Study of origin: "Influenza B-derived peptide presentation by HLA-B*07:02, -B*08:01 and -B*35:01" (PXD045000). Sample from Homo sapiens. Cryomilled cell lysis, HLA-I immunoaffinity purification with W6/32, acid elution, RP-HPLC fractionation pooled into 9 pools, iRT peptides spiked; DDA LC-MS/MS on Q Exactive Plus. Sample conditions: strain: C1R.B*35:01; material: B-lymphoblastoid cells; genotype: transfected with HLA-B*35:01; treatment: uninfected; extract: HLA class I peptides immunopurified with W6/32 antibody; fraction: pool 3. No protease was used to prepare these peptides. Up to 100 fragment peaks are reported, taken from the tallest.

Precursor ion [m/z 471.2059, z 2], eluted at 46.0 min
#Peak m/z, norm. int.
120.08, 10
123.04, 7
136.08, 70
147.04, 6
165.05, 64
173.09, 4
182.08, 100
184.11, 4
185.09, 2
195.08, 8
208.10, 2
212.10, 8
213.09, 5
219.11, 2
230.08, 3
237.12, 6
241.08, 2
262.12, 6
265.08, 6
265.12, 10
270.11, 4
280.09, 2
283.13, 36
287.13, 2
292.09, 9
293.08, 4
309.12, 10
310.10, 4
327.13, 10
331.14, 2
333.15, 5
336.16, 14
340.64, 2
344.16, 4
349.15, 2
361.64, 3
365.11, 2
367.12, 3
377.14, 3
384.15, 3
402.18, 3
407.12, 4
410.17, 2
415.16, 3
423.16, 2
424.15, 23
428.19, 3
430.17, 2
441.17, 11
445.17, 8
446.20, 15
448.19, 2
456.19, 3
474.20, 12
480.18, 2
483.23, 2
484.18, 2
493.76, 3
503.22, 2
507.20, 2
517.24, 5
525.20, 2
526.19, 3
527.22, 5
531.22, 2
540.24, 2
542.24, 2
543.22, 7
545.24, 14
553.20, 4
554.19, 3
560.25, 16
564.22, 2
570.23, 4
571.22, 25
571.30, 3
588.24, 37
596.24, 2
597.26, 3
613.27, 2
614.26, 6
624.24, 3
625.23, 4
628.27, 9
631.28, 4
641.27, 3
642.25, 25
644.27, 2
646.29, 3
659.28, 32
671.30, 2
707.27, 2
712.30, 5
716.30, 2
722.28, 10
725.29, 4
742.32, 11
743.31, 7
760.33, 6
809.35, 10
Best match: NPDGGFATY - 0.99
Modified residues: none | Theoretical neutral mass: 940.3927 Da | Bonds covered: 7 of 8 | Protein: Lanosterol synthase (LSS, P48449) | Organism: Homo sapiens | Neutral mass: 940.397 Da | Stretches of unproven order: N1-P2
Explained peaks: 182.08 = y1, 136.08 = immonium Y, 588.24 = b6, 283.13 = y2, 659.28 = b7, 571.22 = b6-NH3, 642.25 = b7-NH3, 424.15 = b5-NH3, 560.25 = a6, 545.24 = int PDGGFA, 336.16 = y3-H2O, 474.20 = int PDGGF, 441.17 = b5, 742.32 = b8-H2O, 809.35 = y8-H2O, 265.12 = y2-H2O, 120.08 = immonium F, 327.13 = b3, 309.12 = b3-H2O, 195.08 = b2-NH3, 212.10 = b2, 743.31 = b8-NH3, 760.33 = b8, 262.12 = int GGF, 333.15 = int GGFA, 712.30 = y7-H2O, 213.09 = int PD, 631.28 = a7, 310.10 = b3-NH3, 184.11 = a2, 173.09 = int AT, 570.23 = b6-H2O, 270.11 = int PDG, 641.27 = b7-H2O, 367.12 = b4-NH3, 384.15 = b4, 230.08 = int DGG, 377.14 = int DGGF, 540.24 = y5-H2O, 483.23 = y4-H2O, 219.11 = int FA, 185.09 = int PD-CO, 423.16 = b5-H2O